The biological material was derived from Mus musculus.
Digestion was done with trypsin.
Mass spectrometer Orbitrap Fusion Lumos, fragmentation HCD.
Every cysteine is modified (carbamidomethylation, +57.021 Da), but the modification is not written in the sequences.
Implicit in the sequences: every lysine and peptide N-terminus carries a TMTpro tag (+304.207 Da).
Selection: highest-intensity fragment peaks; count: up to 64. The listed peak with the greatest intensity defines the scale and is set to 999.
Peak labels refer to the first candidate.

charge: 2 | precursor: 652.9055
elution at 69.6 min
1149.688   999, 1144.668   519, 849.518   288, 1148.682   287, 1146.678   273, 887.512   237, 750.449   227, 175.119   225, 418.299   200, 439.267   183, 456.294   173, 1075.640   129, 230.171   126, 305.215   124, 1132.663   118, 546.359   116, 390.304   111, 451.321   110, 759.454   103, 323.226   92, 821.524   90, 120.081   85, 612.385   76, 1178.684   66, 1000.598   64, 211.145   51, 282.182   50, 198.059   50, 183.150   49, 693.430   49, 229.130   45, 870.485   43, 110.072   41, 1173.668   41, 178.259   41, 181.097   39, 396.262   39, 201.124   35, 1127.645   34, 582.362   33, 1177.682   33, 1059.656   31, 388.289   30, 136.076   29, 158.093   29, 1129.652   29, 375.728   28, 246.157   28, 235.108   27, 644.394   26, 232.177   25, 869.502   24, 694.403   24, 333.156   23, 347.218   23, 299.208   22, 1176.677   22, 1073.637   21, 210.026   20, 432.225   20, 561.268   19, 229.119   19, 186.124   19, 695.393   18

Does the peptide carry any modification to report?
None to report.

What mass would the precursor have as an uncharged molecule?
1303.796 Da, the result of (m/z minus 1.00728) times 2.

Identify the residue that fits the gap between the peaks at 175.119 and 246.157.
Spacing 71.038 -> alanine (A), residue mass 71.037.

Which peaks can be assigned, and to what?
y1 175.119
y2 246.157
y4 456.294
y6 612.385
y7 759.454
y8 887.512
b1 418.299
b2 546.359
b3 693.430
b4 750.449
b5 849.518
b7 1059.656
y1-NH3 158.093
y2-NH3 229.130
y4-NH3 439.267
y8-NH3 870.485
a1 390.304
a5 821.524
prec-NH3++ 644.394
internal-PLA 282.182
internal-QFG 333.156
internal-QFGV 432.225
imm. F 120.081
whole tag 305.215

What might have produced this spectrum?
IQFGVPLAR (confident)

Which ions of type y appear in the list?
y1, y2, y4, y6, y7 and y8.